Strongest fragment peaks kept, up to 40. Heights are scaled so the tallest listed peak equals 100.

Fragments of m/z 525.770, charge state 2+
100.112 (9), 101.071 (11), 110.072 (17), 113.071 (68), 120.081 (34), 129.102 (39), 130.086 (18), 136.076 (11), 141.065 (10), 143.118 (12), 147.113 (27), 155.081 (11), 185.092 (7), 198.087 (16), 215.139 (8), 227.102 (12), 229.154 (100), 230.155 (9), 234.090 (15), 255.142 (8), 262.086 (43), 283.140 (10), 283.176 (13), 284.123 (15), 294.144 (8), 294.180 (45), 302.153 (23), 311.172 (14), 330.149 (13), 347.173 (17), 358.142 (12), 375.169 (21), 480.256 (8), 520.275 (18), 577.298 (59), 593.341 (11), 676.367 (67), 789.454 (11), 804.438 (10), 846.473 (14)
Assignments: 147.113 (y(1)), 294.180 (y(2)), 520.275 (y(4)), 577.298 (y(5)), 676.367 (y(6)), 789.454 (y(7)), 846.473 (y(8)), 262.086 (b(2)), 375.169 (b(3)), 129.102 (y(1)-H2O), 130.086 (y(1)-NH3), 198.087 (b(2)-CH4SO), 311.172 (b(3)-CH4SO), 234.090 (a(2)), 347.173 (a(3)), 155.081 (internal-GP), 227.102 (internal-PE), 284.123 (internal-GPE), 120.081 (immonium F)
Proposed sequence: [Carbamidomethyl]-M[Oxidation]GIVGPEFK
Match confidence: strong
Modified residues: carbamidomethylation on the N-terminus and oxidation on M1
Intensity explained: 57%
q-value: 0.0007
Source protein: Plectin (PLEC, Q15149)
Position in protein: 4130-4138

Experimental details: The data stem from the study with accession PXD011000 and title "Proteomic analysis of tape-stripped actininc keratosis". This sample is of Homo sapiens origin. Experimental condition: material: skin stratum corneum (tape strip); clinical group: normal skin. Proteins were cut into peptides with trypsin. The mass spectrometer used was Q Exactive, with HCD as the fragmentation method.